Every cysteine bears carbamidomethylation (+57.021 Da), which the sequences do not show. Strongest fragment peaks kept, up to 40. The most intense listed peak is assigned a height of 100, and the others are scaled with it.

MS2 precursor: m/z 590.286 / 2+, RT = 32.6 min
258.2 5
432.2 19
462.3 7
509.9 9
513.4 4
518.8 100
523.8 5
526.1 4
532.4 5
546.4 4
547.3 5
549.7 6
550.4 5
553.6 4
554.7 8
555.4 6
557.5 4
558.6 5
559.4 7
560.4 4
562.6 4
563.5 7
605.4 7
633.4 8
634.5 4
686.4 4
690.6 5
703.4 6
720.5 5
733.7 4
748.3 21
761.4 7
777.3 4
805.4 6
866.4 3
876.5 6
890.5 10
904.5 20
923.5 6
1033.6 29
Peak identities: 432.2 [y4], 547.3 [y5], 703.4 [y6], 866.4 [y7], 923.5 [y8], 462.3 [y8^2], 518.8 [y9^2], 633.4 [b5], 748.3 [b6], 805.4 [b7], 904.5 [b8], 1033.6 [b9], 258.2 [y2-H2O], 686.4 [y6-NH3], 509.9 [y9-H2O^2], 605.4 [a5], 876.5 [a8], 634.5 [b5 M+1]
Proposed sequence: (+27.99)-DLGYRDGVEK
Assignment confidence: 90%
Other possibilities: none found
Mods: formylation on the N-terminus
Elemental formula: C50H78N14O19
Calculated monoisotopic mass: 1178.5568 Da
Cleavages seen: 9 of 9
Source protein: Brain-enriched guanylate kinase-associated protein (Begain, Q68EF6)
Location: 206-215
Stretches of unproven order: none

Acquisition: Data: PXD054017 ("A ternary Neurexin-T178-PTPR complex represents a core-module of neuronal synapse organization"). Organisms in this study: Mus musculus and Rattus norvegicus. Recorded for this sample: material: brain membrane fraction; treatment: affinity purification with anti-RTN4R; method: Orbitrap Elite, CID top10. The proteins underwent trypsin digestion. MS2 resolution: low (0.5 m/z tolerance).